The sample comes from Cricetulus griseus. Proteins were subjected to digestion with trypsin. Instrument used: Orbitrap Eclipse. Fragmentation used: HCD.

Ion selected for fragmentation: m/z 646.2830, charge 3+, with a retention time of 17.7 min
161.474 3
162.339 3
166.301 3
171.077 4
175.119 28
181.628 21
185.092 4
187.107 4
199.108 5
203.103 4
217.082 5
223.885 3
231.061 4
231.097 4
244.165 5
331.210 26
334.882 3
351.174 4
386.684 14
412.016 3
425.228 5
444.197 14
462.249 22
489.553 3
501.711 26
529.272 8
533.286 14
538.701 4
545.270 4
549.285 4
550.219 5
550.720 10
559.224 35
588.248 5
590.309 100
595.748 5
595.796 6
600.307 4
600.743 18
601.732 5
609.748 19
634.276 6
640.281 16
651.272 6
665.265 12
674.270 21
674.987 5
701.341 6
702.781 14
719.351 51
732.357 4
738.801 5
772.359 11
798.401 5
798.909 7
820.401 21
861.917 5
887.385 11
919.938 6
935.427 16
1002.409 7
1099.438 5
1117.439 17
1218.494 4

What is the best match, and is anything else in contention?
1) KREDAGDDDDTEGAMGVR, probability 0.99

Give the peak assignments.
y1	175.119
internal-TE-CO	203.103
internal-DT	217.082
internal-DD	231.061
internal-TE	231.097
y3	331.210
y7-H2O^2	351.174
b7^2	386.684
b8^2	444.197
y4	462.249
b9^2	501.711
b4	529.272
y5	533.286
b10-H2O^2	550.219
b10^2	559.224
y6	590.309
b5	600.307
b11-H2O^2	600.743
b11^2	609.748
parent-H2O^3	640.281
b12-H2O^2	665.265
b12^2	674.270
y7-H2O	701.341
b13^2	702.781
y7	719.351
b7	772.359
y8	820.401
b8	887.385
y9	935.427
b9	1002.409
b10-H2O	1099.438
b10	1117.439
b11	1218.494